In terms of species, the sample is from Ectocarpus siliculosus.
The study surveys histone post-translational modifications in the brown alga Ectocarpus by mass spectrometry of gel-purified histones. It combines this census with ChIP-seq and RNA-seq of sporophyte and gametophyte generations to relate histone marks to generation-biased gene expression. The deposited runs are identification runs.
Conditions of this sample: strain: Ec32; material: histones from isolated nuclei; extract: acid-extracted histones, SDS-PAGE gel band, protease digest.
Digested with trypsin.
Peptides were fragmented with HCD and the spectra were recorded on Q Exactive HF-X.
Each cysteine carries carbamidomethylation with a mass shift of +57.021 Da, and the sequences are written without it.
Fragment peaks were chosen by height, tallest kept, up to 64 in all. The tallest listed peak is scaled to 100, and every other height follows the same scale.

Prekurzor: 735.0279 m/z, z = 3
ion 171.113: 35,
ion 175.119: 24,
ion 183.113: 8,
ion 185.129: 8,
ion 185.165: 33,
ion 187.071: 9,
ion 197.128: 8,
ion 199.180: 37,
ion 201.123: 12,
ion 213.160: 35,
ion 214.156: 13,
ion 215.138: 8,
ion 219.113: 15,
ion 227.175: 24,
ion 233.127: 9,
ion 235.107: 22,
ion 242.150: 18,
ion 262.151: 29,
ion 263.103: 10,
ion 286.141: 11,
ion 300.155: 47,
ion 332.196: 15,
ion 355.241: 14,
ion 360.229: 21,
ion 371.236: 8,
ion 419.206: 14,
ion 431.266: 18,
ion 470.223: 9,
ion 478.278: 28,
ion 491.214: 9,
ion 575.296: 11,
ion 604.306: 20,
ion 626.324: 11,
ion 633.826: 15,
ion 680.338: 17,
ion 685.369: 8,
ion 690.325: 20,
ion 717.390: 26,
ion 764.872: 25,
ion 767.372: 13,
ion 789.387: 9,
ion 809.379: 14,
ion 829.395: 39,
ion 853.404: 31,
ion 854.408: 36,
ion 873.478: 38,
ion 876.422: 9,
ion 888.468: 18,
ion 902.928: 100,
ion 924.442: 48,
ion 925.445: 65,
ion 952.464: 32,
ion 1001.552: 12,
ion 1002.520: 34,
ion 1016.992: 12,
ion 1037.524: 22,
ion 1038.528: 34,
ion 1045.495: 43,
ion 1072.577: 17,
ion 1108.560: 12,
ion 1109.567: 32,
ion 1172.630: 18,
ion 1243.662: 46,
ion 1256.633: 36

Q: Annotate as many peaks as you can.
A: {"175.119": "y1+", "478.278": "y4+", "680.338": "y6+", "809.379": "y7+", "633.826": "y11++", "764.872": "y13++", "829.395": "y14++", "902.928": "y15++", "952.464": "y16++", "1016.992": "y17++", "1045.495": "y18++", "171.113": "b2+", "300.155": "b3+", "575.296": "y5-H2O+", "286.141": "internal GEV", "419.206": "internal FDR"}

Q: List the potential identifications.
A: LGEVFEFDRTSLESDGVFR
Assignment confidence: high
Next best: none close

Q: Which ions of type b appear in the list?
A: b2 and b3.